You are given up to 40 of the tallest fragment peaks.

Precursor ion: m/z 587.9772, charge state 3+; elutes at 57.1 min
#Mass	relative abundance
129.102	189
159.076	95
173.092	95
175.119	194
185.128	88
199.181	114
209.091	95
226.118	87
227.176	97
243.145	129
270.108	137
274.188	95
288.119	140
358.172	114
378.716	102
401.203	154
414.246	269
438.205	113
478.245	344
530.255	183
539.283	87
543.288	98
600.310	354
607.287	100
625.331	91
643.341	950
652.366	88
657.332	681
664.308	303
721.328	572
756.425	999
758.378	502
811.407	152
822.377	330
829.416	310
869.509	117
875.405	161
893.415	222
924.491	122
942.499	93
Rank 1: NKDTALILATGGEGM(+15.99)VR - 99%
Theoretical neutral mass: 1760.9091 Da | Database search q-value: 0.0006 | Residues the ladder does not order: N1-K2, T4-A5, G14-M15
Peak annotations:
int(TG)	159.08
int(TA)	173.09
y1	175.12
int(AL)	185.13
int(LI-CO)	199.18
b2-NH3	226.12
int(LI)	227.18
b2	243.15
int(DTA-H2O)	270.11
y2	274.19
int(DTA)	288.12
b3	358.17
b7++	378.72
int(DTAL)	401.20
y4-CH4SO	414.25
y9-H2O++	438.21
y4	478.25
b5	530.26
y5-CH4SO	543.29
y6-CH4SO	600.31
y5	607.29
b6-H2O	625.33
b6	643.34
y7-CH4SO	657.33
y6	664.31
y7	721.33
b7	756.43
y8-CH4SO	758.38
y8	822.38
y9-CH4SO	829.42
b8	869.51
y9-H2O	875.41
y9	893.42
y10-CH4SO	942.50

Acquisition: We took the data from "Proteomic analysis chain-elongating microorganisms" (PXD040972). Sample conditions: organism: Clostridium kluyveri-dominated enrichment culture; material: cell pellet; medium: mineral medium. Proteins were digested with trypsin. Acquisition details: instrument Q Exactive, fragmentation HCD.